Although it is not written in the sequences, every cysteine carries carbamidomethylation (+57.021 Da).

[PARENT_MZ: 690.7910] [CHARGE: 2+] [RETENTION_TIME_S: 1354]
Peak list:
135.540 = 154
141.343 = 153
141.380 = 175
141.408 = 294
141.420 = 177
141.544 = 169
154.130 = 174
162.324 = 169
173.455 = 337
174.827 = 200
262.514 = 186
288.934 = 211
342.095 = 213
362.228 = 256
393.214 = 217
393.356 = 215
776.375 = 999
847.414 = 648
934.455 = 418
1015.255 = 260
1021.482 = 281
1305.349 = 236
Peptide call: EDDSSASTSQSTR[+10.0083] (strong, 90%)
Mods: a heavy SILAC label on R13
Mass error: -0.1 ppm
Protein's organism: Homo sapiens
Fragment assignments: 342.095 -> b3-H2O, 776.375 -> y7, 847.414 -> y8, 934.455 -> y9, 1021.482 -> y10

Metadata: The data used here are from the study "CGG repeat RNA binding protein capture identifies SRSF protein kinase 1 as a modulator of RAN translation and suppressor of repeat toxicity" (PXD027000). Origin (species): Homo sapiens. Experimental condition: strain: HEK293T; material: cells; extract: FLAG pull-down of PP7-tagged RNA. The protease here was trypsin. Recorded with HCD fragmentation (instrument: Orbitrap Fusion).